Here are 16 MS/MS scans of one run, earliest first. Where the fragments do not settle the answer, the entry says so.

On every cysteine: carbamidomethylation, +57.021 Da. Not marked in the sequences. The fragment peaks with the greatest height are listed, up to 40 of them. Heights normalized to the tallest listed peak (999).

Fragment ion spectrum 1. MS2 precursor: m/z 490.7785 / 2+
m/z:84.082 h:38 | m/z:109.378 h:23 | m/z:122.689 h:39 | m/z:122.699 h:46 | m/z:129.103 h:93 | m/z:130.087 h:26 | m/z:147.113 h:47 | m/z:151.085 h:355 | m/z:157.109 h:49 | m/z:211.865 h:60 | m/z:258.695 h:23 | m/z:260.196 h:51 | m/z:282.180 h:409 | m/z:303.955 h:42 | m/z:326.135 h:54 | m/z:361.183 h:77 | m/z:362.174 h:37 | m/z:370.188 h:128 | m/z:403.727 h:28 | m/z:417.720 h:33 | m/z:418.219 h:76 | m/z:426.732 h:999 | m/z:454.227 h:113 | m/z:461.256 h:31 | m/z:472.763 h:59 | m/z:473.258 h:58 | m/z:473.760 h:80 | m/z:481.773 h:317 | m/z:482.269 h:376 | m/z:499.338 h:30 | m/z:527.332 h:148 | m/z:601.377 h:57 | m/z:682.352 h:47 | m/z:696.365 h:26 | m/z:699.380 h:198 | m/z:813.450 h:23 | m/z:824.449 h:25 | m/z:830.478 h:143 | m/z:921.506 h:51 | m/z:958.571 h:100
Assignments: nothing assigned
Leading candidate: none found

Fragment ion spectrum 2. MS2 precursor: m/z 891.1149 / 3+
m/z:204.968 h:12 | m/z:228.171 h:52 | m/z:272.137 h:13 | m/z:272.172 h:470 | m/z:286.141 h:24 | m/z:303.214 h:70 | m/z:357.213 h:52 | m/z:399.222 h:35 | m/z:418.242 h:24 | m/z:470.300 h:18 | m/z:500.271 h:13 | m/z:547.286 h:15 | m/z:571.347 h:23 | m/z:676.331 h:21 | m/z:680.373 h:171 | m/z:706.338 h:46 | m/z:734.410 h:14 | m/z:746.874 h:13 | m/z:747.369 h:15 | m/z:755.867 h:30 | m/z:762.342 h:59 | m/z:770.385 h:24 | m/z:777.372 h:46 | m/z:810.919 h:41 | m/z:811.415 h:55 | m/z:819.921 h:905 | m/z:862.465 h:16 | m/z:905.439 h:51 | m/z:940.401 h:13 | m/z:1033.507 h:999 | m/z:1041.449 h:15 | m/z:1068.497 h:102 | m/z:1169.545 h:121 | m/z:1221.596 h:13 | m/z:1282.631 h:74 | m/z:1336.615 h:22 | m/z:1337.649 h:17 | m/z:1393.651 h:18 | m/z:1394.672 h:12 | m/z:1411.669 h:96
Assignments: nothing assigned
Leading candidate: unassigned

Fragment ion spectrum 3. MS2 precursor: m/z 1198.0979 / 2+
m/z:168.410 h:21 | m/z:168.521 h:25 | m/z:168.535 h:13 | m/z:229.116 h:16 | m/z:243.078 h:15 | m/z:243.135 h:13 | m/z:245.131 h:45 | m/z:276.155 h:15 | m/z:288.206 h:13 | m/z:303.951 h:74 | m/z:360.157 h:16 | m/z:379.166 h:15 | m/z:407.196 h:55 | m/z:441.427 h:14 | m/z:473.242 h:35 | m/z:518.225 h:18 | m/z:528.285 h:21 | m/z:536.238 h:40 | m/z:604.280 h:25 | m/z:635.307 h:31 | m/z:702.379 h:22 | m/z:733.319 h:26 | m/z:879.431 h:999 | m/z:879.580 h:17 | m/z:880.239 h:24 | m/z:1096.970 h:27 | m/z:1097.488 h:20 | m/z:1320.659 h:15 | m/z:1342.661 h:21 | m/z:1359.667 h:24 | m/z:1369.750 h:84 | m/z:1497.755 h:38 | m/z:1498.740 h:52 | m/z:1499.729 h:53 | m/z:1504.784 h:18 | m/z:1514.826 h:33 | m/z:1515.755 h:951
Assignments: nothing assigned
Leading candidate: unidentified

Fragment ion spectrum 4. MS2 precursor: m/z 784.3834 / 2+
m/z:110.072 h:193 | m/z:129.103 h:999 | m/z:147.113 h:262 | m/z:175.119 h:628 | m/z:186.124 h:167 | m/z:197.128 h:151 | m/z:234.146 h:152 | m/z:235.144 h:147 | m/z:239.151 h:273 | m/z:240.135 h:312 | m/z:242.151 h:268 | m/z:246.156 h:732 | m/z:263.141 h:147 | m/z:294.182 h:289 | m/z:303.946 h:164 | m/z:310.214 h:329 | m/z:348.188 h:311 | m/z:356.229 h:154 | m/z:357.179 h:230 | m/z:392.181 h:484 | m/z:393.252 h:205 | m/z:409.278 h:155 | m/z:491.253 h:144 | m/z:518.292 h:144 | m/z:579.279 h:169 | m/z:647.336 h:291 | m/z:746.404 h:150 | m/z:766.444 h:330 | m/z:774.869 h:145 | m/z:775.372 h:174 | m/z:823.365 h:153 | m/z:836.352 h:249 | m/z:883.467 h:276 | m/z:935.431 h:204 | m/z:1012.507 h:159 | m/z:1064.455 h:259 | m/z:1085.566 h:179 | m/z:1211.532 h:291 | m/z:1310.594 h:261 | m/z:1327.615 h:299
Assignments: 175.119 y1 +R, 836.352 y7, 1064.455 y9 +EV, 1211.532 y10 +F, 1310.594 y11 +V, 356.229 b3 +QKV, 239.151 b2-H2O, 240.135 b2-NH3, 774.869 prec-H2O^2+, 775.372 prec-NH3^2+
Leading candidate: QKVFEVCVCANGR isolated at M+1
How sure: 99%
PTMs: only the fixed ones; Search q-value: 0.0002; Residues the ladder does not order: Q1-K2, E5-V6, C7-G12

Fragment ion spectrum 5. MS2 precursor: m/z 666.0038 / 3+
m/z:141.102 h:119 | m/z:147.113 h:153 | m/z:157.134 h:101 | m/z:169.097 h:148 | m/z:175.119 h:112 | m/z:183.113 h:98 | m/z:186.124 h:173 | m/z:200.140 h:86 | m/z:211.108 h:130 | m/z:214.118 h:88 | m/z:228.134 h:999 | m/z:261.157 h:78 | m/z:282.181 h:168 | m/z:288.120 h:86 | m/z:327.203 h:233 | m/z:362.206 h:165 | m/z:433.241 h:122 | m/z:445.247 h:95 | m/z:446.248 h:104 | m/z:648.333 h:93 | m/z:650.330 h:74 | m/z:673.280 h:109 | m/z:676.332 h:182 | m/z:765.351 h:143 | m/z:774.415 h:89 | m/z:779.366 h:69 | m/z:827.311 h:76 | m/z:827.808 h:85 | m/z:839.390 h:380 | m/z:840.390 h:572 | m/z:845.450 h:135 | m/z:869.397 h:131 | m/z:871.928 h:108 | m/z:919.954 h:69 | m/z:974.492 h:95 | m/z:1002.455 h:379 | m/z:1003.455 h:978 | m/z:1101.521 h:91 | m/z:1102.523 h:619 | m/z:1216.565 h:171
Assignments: 147.113 y1 +K, 779.366 y12^2+, 919.954 y15^2+ +PAL, 200.140 y3-NH3^2+
Leading candidate: GVPALIENDQHMNCIRK isolated at M+1
How sure: 60%

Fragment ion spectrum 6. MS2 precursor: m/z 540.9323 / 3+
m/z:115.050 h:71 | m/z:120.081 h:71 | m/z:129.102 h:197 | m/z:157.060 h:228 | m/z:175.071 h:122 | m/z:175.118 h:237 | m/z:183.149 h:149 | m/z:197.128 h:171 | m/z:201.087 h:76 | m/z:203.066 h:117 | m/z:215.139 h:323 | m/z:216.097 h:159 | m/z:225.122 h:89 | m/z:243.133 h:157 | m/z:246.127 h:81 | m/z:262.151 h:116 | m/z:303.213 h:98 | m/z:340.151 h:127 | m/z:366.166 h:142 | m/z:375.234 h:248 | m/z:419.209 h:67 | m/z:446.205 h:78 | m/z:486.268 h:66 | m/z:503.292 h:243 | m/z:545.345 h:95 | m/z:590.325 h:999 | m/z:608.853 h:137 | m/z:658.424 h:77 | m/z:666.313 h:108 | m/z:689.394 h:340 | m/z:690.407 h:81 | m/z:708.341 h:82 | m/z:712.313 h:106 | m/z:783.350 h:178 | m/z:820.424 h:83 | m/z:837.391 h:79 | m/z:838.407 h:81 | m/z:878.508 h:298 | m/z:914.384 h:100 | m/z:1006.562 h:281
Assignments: 175.118 y1 +R, 262.151 y2 +S, 375.234 y3 +L, 503.292 y4 +Q, 590.325 y5 +S, 689.394 y6 +V, 243.133 b2 +Q[Deamidated]L, 486.268 y4-NH3, 225.122 b2-H2O, 340.151 b3-H2O, 712.313 b6-H2O, 783.350 b7-H2O, 914.384 b8-H2O, 215.139 a2, 216.097 internal SQ, 446.205 internal KDAM
Leading candidate: Q[Deamidated]LDEKDAMVSQLSR
How sure: 95%
PTMs: deamidation on Q1; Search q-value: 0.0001; Residues the ladder does not order: Q1-L2, D3-M8

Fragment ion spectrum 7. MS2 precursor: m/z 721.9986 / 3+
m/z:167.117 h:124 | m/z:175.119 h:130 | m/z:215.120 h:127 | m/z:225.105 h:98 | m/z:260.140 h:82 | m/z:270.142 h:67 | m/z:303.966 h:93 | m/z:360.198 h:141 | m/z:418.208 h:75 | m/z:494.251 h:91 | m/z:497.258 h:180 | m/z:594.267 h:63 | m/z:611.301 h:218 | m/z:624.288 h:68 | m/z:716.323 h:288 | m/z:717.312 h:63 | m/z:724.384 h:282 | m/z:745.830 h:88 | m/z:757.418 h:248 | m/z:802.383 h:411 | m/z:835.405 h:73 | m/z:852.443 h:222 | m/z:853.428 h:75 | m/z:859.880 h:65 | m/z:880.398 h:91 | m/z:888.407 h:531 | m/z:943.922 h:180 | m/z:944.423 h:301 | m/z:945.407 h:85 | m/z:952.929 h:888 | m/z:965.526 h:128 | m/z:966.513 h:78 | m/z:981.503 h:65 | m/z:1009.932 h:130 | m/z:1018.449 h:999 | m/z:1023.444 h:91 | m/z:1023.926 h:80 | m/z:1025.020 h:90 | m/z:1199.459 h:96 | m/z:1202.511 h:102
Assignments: 175.119 y1 +R, 360.198 y3 +AN, 497.258 y4 +H, 611.301 y5 +N, 724.384 y6 +L, 852.443 y7 +Q, 965.526 y8 +I, 802.383 y13^2+, 888.407 y15^2+ +GD, 952.929 y16^2+ +E, 1018.449 y17^2+ +M, 260.140 b2 +KM, 1199.459 b10, 594.267 y5-NH3, 418.208 y7-NH3^2+, 943.922 y16-H2O^2+, 944.423 y16-NH3^2+, 1009.932 y17-NH3^2+, 716.323 prec-NH3^3+
Leading candidate: KMEGDLNEMEIQLNHANR with a sodium ion in place of a proton (+21.982 Da); the site is not settled
How sure: 90%

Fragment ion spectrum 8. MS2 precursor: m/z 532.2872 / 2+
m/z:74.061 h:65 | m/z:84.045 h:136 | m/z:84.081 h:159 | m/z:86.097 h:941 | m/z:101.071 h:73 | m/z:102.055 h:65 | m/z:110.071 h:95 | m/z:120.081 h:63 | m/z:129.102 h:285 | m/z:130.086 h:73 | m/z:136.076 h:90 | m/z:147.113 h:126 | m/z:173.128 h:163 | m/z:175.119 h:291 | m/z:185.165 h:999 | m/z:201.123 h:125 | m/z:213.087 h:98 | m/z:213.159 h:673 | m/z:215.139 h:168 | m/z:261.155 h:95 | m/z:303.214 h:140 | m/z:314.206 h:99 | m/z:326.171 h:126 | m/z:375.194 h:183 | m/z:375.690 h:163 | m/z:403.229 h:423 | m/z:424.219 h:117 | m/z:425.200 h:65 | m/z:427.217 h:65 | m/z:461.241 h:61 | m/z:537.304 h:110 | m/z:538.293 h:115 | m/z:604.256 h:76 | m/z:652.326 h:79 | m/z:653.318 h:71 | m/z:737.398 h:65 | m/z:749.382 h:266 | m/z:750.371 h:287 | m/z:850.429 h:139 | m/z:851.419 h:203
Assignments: 147.113 y1 +K, 425.200 y3 +YN[Deamidated], 538.293 y4 +L, 653.318 y5 +D, 750.371 y6 +P, 375.690 y6^2+, 851.419 y7 +T, 213.159 b2 +VL, 314.206 b3 +T, 129.102 y1-H2O, 130.086 y1-NH3, 185.165 a2, 213.087 internal PD, 215.139 internal LT, 326.171 internal PDL, 427.217 internal LTPD, 74.061 imm T, 84.081 imm K-NH3, 86.097 imm L/I, 136.076 imm Y
Leading candidate: VLTPDLYN[Deamidated]K
How sure: 50%

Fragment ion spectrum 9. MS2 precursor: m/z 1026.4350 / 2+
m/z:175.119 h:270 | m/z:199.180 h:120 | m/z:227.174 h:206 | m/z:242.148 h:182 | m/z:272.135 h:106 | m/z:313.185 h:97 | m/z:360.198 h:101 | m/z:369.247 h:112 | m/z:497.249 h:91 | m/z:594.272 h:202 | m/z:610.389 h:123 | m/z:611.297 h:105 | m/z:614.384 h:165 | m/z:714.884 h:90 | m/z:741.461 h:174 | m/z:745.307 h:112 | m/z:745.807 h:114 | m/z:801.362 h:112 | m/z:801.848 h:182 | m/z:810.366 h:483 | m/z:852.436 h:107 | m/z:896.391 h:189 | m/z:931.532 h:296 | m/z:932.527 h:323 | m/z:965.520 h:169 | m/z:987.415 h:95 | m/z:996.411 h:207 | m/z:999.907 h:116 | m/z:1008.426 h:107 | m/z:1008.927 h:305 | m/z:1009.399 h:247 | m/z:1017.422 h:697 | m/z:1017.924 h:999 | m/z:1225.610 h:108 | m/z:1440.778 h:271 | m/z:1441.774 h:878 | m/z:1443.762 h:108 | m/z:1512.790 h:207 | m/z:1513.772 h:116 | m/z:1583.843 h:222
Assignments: nothing assigned
Leading candidate: no reliable match

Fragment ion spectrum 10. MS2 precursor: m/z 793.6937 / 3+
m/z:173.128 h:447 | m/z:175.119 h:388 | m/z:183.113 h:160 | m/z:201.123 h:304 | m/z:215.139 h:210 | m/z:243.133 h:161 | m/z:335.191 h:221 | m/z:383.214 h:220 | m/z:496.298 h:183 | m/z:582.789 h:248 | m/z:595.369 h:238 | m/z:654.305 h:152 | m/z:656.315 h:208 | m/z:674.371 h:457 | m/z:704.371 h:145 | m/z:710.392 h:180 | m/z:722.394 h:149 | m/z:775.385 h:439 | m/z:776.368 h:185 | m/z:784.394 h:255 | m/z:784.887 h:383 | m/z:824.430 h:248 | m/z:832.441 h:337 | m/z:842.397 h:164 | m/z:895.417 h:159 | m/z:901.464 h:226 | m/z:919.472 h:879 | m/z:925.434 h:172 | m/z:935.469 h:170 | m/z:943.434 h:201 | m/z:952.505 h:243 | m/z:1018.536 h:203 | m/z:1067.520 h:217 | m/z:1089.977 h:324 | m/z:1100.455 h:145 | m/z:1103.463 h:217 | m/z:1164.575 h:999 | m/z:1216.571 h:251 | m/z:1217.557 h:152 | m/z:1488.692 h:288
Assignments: 335.191 y3 +STK, 674.371 y6 +PEL, 832.441 y8 +GT, 919.472 y9 +S, 1018.536 y10 +V, 1089.977 y20^2+, 201.123 b2 +VT, 1100.455 b10, 901.464 y9-H2O, 183.113 b2-H2O, 173.128 a2
Leading candidate: VTTGDTCTLECTVSGTPELSTK with a sodium ion in place of a proton (+21.982 Da) (unlocalised)
How sure: 40%

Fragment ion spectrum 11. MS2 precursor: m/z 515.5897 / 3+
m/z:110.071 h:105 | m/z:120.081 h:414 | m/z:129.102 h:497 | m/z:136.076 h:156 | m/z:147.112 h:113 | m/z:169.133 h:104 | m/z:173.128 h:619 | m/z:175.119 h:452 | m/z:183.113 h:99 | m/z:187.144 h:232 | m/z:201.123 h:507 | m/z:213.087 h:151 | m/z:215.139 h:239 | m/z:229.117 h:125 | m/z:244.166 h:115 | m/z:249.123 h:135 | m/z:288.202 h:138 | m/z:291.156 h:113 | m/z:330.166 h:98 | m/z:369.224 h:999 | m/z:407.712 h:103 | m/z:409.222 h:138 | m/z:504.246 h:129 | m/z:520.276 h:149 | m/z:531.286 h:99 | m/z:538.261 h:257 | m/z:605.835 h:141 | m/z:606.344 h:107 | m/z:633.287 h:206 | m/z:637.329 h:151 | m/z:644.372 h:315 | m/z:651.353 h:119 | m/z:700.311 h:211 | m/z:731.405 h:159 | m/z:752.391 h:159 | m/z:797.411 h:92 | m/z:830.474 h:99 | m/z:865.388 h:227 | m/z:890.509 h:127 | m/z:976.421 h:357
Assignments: 175.119 y1 +R, 369.224 y3 +PP, 291.156 y5^2+ +PD, 201.123 b2 +TV, 330.166 b3 +E, 865.388 b8, 183.113 b2-H2O, 173.128 a2
Leading candidate: TVELDVADVPDPPR with a sodium ion in place of a proton (+21.982 Da); the site is not settled
How sure: 40%

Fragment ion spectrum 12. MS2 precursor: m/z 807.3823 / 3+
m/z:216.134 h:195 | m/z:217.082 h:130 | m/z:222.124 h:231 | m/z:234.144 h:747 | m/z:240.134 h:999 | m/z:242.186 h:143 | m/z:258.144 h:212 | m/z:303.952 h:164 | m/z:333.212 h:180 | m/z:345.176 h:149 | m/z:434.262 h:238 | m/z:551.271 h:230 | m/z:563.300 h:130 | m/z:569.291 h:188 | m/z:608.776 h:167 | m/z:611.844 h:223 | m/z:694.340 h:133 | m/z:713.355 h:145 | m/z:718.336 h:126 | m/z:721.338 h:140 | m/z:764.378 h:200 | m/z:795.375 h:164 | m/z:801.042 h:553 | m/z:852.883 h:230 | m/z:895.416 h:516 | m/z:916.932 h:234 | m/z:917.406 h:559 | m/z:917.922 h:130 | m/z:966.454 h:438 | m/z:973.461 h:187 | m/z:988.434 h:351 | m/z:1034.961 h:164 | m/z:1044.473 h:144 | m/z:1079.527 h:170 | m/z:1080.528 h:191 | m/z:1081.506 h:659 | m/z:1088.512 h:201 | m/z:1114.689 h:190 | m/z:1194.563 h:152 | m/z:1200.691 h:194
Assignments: nothing assigned
Leading candidate: unassigned

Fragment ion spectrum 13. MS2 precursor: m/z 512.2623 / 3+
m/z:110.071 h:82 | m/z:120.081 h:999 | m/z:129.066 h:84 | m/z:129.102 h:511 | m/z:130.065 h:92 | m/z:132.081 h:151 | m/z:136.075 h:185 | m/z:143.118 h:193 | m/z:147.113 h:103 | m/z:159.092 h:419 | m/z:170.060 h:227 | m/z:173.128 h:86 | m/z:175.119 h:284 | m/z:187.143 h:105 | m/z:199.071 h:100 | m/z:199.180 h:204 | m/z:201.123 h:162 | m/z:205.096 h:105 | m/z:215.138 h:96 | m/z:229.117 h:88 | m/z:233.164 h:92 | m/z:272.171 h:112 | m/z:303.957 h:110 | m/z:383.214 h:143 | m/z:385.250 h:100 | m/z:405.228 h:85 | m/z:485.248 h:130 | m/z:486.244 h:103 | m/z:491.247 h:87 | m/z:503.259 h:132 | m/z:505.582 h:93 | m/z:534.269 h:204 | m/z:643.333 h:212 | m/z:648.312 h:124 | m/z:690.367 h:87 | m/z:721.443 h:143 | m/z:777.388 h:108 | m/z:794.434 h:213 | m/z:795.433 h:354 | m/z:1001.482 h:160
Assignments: 175.119 y1 +R, 405.228 y3 +VM, 534.269 y4 +E, 777.388 y7 +GSV, 143.118 a2, 159.092 imm W
Leading candidate: GIGWLTEGSVEVMR isolated at M+1
How sure: 75%

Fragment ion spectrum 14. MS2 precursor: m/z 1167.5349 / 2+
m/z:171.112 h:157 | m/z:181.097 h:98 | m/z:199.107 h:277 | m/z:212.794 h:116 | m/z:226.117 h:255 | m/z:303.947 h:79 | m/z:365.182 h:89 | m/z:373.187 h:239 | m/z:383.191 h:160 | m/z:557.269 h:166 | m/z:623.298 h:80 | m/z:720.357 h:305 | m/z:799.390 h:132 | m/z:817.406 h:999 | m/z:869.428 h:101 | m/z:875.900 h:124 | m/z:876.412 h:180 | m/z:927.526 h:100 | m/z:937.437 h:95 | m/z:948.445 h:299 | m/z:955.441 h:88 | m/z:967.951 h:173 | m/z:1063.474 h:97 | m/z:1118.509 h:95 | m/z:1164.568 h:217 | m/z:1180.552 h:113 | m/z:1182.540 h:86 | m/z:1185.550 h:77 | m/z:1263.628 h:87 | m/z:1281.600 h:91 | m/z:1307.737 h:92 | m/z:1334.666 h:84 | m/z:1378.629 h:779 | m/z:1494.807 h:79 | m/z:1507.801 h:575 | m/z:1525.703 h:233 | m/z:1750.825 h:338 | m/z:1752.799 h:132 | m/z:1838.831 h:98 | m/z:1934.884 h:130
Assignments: 623.298 y5, 720.357 y6 +P, 817.406 y7 +P, 948.445 y8 +M, 1063.474 y9 +D, 1281.600 y11 +FA, 1378.629 y12 +P, 1525.703 y13 +F, 1750.825 y15 +PQ, 875.900 y15^2+, 1934.884 y17 +PS, 967.951 y17^2+, 955.441 b9, 799.390 y7-H2O, 937.437 b9-H2O, 1182.540 b11-NH3, 171.112 internal PT-CO, 181.097 internal PT-H2O, 199.107 internal PT, 226.117 internal PQ, 373.187 internal PQF, 383.191 internal PTPS, 557.269 internal PSPQF
Leading candidate: AEPTPSPQFPFADMPPPDTYK isolated at M+1
How sure: 90%
PTMs: none; Residues the ladder does not order: A1-T4, P5-S6, P7-Q8, F11-A12, P17-K21

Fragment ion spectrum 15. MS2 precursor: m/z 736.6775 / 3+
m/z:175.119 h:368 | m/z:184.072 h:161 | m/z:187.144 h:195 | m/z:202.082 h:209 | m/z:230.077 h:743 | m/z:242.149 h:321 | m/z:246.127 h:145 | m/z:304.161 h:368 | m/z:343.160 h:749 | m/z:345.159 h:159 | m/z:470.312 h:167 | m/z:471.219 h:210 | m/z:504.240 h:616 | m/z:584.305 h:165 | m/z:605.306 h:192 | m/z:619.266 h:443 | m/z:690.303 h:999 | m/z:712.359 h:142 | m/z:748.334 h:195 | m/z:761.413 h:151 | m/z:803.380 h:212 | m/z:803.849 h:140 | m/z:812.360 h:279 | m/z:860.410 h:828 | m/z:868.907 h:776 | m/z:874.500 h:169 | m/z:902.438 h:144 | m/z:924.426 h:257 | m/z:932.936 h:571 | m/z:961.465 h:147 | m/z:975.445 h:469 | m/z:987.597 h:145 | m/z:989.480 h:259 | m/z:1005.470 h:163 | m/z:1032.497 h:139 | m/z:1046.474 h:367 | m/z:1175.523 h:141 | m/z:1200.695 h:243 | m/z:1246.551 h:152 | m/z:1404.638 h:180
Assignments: 175.119 y1 +R, 304.161 y2 +E, 504.240 y4 +AE, 989.480 y9, 246.127 a3
Leading candidate: MAAGKASGESEEASPSLTAEER
How sure: 35%

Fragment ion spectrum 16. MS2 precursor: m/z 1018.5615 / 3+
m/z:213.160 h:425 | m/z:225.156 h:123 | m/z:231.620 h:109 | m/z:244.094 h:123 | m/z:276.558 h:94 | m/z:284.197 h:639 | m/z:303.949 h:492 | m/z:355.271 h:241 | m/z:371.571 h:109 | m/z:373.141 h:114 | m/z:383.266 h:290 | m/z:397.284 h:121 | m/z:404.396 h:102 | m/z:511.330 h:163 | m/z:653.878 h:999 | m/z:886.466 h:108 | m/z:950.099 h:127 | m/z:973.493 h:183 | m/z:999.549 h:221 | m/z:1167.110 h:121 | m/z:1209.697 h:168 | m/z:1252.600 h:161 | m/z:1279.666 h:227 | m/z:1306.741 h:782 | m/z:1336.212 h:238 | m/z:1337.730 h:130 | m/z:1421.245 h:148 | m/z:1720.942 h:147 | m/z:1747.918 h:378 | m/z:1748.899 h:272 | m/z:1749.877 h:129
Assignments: 886.466 y8, 999.549 y9 +L, 1209.697 y11 +PI, 1306.741 y12 +P, 653.878 y12^2+, 1720.942 y16, 1279.666 y24^2+, 1336.212 y25^2+ +I, 1421.245 y27^2+ +AV, 213.160 b2 +IV, 284.197 b3 +A, 383.266 b4 +V, 1747.918 b17, 355.271 a4
Leading candidate: IVAVIGAVVDVQFDEGLPPILNALEVQGR and a sodium ion in place of a proton (+21.982 Da), position not fixed by the fragments
How sure: 40%

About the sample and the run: Organism: Mus musculus. The study examines brain proteome changes in a creatine transporter (Slc6a8) knockout mouse model of creatine transporter deficiency and the effect of intranasal dodecyl creatine ester treatment. Label-free proteomics was done on cortex, hippocampus, cerebellum, brain stem and muscle from wild-type, vehicle-treated knockout and treated knockout mice (8 per group). This run set holds vehicle-treated knockout and wild-type mice. enzyme=trypsin. Instrument: Q Exactive HF (fragmentation by HCD).